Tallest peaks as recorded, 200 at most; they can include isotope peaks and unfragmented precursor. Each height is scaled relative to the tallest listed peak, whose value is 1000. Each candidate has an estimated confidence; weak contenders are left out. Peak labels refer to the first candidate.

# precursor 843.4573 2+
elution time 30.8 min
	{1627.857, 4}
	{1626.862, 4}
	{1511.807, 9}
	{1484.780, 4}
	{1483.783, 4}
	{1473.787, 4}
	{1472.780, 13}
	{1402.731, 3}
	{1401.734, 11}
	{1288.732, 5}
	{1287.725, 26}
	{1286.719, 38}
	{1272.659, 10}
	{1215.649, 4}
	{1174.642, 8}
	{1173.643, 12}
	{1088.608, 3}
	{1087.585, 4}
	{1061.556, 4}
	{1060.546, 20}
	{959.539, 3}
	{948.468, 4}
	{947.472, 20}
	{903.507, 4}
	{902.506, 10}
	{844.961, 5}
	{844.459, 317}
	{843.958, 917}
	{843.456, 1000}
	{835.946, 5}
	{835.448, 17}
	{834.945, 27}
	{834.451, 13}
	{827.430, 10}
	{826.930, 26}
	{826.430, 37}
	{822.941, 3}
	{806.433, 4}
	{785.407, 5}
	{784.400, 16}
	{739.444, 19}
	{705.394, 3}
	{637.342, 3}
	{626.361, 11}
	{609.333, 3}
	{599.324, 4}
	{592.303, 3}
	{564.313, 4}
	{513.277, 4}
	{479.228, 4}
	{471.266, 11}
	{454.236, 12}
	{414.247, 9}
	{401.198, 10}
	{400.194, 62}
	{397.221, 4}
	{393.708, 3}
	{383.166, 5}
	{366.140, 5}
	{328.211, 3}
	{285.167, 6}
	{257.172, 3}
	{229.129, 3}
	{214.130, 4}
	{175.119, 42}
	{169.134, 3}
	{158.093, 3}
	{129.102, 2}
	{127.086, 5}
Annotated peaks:
| m/z | ion |
|---|---|
| 158.09 | y1-NH3 |
| 175.12 | y1 |
| 214.13 | b1 |
| 229.13 | y2-NH3 |
| 257.17 | a2 |
| 285.17 | b2 |
| 383.17 | b3-NH3 |
| 397.22 | y4-NH3 |
| 400.19 | b3 |
| 401.20 | b3 iso1 |
| 414.25 | y4 |
| 454.24 | y5-NH3 |
| 471.27 | y5 |
| 513.28 | b4 |
| 599.32 | y6 |
| 609.33 | b5-NH3 |
| 626.36 | b5 |
| 739.44 | b6 |
| 784.40 | y8 |
| 785.41 | y8 iso1 |
| 834.45 | prec-H2O(2+) |
| 834.95 | prec-NH3(2+) |
| 835.45 | prec-NH3(2+) iso1 |
| 835.95 | prec-NH3(2+) iso2 |
| 843.46 | prec(2+) |
| 843.96 | prec(2+) iso1 |
| 844.46 | prec(2+) iso2 |
| 844.96 | prec(2+) iso3 |
| 902.51 | b7 |
| 903.51 | b7 iso1 |
| 947.47 | y9 |
| 948.47 | y9 iso1 |
| 959.54 | b8 |
| 1060.55 | y10 |
| 1061.56 | y10 iso1 |
| 1087.59 | b9 |
| 1173.64 | y11 |
| 1174.64 | y11 iso1 |
| 1215.65 | b10 |
| 1272.66 | b11 |
| 1286.72 | y12 |
| 1287.73 | y12 iso1 |
| 1288.73 | y12 iso2 |
| 1401.73 | y13 |
| 1402.73 | y13 iso1 |
| 1472.78 | y14 |
| 1473.79 | y14 iso1 |
| 1511.81 | b14 |
Interpretation: (cam)-RADILLYGQQGPAAR
How sure: 90%
Molecular formula: C73H120N24O22
Monoisotopic mass: 1684.9009 Da
Mass error: -0.5 ppm
Explained intensity: 95%
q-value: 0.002
Measured neutral mass: 1684.900 Da

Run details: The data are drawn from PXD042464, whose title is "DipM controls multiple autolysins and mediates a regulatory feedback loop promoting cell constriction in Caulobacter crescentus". The sample was taken from Caulobacter vibrioides. Formaldehyde-crosslinked cells grown in M2G with xylose were lysed (French press, Triton X-100), anti-FLAG magnetic bead pull-down, on-bead trypsin digestion, C18 cleanup, LC-MS/MS on Q Exactive Plus. Sample details: strain: NA1000 derivative; material: cells; extract: anti-FLAG co-immunoprecipitation after formaldehyde crosslinking. Protease: trypsin. These are HCD spectra acquired on Q Exactive Plus.